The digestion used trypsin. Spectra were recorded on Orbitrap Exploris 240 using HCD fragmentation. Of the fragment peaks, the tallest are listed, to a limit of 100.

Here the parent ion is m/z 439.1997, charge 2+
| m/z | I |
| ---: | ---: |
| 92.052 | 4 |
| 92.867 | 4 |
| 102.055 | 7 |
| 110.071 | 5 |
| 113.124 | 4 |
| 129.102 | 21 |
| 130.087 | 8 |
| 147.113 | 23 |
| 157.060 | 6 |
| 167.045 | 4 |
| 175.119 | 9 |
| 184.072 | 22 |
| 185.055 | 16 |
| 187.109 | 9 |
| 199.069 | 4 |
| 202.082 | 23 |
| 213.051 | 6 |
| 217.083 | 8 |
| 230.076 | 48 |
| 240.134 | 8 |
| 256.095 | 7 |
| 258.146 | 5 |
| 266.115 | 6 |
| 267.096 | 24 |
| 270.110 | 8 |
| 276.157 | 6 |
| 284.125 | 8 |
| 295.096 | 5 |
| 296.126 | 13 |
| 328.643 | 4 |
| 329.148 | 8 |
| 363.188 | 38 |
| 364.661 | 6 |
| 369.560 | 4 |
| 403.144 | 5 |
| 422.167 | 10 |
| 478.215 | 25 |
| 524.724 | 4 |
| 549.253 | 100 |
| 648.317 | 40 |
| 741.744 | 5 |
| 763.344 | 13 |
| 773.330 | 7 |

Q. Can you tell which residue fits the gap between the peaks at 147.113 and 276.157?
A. Taking the difference yields 129.044, in agreement with glutamate (E), residue mass 129.043.

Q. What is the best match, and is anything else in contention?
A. NDVADSEK
Certainty: high, 99%

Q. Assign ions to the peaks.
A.
102.055,immonium E
129.102,y1-H2O
130.087,y1-NH3
147.113,y1
202.082,a2
213.051,b2-NH3
217.083,internal SE
230.076,b2
258.146,y2-H2O
276.157,y2
329.148,b3
363.188,y3
403.144,internal ADSE
478.215,y4
549.253,y5
648.317,y6
763.344,y7

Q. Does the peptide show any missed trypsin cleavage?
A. Missed sites: 0.

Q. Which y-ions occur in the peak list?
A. y1, y2, y3, y4, y5, y6 and y7.

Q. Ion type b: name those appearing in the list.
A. b2 and b3.